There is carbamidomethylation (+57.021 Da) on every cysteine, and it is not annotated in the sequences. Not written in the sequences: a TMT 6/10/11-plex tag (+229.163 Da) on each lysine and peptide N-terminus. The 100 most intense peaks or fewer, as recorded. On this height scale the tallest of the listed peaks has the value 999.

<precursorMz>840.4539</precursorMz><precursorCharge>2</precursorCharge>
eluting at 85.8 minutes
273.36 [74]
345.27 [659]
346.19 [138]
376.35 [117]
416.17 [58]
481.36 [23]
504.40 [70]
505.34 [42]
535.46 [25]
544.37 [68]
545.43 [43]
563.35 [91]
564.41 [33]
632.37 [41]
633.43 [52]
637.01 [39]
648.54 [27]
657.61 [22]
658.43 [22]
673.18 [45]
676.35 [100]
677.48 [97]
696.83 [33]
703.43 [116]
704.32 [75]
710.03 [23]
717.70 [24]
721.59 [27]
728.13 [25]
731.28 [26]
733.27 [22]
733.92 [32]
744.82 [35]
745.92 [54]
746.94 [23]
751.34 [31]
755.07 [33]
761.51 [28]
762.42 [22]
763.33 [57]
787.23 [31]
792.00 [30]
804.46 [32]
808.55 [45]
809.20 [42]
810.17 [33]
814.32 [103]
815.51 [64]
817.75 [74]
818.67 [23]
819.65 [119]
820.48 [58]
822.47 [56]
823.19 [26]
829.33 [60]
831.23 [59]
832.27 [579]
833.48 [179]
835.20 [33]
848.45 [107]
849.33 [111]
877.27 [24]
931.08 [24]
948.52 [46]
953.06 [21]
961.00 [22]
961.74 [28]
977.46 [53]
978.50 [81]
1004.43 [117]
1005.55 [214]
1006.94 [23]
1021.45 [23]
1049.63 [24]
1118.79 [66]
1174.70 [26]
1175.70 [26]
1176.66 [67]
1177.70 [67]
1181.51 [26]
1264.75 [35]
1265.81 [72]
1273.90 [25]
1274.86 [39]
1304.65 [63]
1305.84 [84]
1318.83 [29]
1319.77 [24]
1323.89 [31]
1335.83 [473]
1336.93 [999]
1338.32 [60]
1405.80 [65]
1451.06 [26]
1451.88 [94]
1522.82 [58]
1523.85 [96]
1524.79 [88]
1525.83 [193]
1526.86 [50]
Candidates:
* DAFIGDEAQQK | near certain, 99%
Calculated monoisotopic mass: 1678.8932 Da
Mass error: +0.0 ppm
Backbone bonds with an ion: 9 of 10
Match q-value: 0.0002
Species: Paratrimastix pyriformis
Neutral mass: 1678.893 Da
Stretches of unproven order: G5-D6
Fragment matches:
m/z 345.27: b1
m/z 1335.83: y10
m/z 376.35: y1
m/z 1004.43: y7
m/z 703.43: y4
m/z 848.45: b6
m/z 676.35: b4
m/z 563.35: b3
m/z 504.40: y2
m/z 1176.66: b9
m/z 1304.65: b10
m/z 416.17: b2
m/z 977.46: b7
m/z 632.37: y3
m/z 1264.75: y9
m/z 564.41: b3 iso1
m/z 648.54: a4
m/z 535.46: a3
m/z 658.43: b4-H2O

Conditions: Taxon: Paratrimastix pyriformis. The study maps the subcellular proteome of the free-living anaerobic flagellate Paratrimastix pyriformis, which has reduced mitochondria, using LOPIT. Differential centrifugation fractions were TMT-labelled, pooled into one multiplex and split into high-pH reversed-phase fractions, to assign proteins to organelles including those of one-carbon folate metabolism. The protease here was trypsin. Spectra were recorded on Orbitrap Fusion using CID fragmentation. Fragment m/z values are accurate only to about 0.5.